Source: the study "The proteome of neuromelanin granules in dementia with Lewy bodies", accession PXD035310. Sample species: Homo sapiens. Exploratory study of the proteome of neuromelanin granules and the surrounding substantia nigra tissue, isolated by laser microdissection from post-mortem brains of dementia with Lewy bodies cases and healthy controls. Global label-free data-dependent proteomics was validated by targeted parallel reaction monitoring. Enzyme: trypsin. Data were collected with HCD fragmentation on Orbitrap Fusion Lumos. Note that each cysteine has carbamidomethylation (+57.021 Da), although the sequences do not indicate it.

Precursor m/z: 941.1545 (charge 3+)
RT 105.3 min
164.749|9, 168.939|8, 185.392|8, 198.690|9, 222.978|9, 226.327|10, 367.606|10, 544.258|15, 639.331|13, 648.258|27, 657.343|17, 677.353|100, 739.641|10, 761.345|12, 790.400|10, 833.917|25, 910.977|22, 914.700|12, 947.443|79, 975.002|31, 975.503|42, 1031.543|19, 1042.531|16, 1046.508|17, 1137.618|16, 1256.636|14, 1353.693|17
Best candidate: ETEALLQSIGISPEPPLVPTPM[Oxidation]SPSSK
Probability: 90%
Mods: oxidation on M22
Elemental formula: C124H205N29O43S
Calculated mass: 2820.4467 Da
Explained intensity: 66%
Bonds covered: 10 of 26
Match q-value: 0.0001
Precursor neutral mass: 2820.442 Da
Order taken from the database: E1-L5, Q7-S8, I9-G10, P13-E14, P16-L17, P19-K27
Assigned peaks: 544.26 b5+, 639.33 b6-H2O+, 657.34 b6+, 677.35 y13++, 790.40 y15++, 833.92 y16++, 947.44 y9+, 975.50 y19++, 1042.53 b10+, 1046.51 y10+, 1137.62 b11-H2O+, 1256.64 y12+, 1353.69 y13+